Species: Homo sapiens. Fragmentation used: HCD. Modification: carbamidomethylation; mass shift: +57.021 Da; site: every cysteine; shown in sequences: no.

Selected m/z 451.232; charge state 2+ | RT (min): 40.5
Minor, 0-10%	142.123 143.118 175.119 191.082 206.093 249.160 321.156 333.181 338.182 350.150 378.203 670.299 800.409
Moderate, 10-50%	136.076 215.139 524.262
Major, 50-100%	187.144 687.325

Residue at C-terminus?
Arginine, symbol R.

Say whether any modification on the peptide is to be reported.
The answer is no.

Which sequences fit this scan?
TLYWYR (0.99)

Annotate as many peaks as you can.
mz,ion
187.144,a2
687.325,y4
524.262,y3
215.139,b2
136.076,imm(Y)
338.182,y2
175.119,y1
321.156,y2-NH3
350.150,int(YW)
800.409,y5
670.299,y4-NH3
378.203,b3

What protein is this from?
Connector enhancer of kinase suppressor of ras 1 (CNKSR1, Q969H4), residues 435 to 440 (not unique: other genes encoding it, 2).